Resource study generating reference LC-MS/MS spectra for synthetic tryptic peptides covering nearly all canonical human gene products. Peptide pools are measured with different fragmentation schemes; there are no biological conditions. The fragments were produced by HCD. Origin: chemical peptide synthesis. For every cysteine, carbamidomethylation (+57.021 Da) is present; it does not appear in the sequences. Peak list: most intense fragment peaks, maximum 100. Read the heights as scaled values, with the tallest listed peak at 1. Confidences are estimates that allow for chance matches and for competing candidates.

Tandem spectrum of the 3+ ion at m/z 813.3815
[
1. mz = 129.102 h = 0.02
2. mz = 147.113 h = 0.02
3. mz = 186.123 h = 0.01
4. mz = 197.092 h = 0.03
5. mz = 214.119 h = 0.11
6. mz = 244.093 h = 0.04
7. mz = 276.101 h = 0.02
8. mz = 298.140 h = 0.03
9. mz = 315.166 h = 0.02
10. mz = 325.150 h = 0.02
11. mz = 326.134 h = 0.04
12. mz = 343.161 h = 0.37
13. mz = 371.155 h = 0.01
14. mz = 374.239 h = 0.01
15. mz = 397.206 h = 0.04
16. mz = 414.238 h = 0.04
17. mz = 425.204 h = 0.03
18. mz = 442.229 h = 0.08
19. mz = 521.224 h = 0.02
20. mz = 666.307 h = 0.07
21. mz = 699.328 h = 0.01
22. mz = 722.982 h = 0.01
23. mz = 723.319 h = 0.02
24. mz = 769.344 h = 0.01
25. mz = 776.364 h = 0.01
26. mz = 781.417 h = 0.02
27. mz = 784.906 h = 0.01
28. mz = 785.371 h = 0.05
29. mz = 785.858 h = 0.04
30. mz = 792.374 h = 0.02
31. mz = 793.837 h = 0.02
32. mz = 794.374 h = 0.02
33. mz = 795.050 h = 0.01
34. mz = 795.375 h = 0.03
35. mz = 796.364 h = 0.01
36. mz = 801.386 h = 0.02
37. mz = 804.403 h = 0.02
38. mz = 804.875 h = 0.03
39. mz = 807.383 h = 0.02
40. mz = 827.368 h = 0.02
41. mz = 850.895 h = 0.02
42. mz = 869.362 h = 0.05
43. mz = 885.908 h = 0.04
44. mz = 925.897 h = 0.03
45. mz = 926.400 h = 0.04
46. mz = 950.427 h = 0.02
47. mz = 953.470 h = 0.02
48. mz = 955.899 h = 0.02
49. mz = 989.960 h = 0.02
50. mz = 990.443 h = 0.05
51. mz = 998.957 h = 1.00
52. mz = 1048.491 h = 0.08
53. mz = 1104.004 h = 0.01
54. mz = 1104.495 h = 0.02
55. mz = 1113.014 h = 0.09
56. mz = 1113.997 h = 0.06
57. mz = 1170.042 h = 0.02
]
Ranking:
1. VNEVPEALCENGRYCCLNIK (99%)
Formula: C101H164N30O34S3 | Calculated monoisotopic mass: 2437.1188 Da | Matched intensity: 77% | Backbone bonds with an ion: 10 of 19
Marked peaks: y1 (147.11); y3 (374.24); y6 (807.38); y12++ (793.84); y14++ (885.91); y15++ (950.43); y16++ (998.96); y17++ (1048.49); y17+++ (699.33); y18++ (1113.01); y19++ (1170.04); b2 (214.12); b3 (343.16); b4 (442.23); y1-H2O (129.10); y16-H2O++ (989.96); y16-NH3++ (990.44); y18-H2O++ (1104.00); y18-NH3++ (1104.50); b2-NH3 (197.09); b3-H2O (325.15); b3-NH3 (326.13); b4-NH3 (425.20); a2 (186.12); a3 (315.17); a4 (414.24); int NE (244.09); int PEA (298.14); int VPEA (397.21)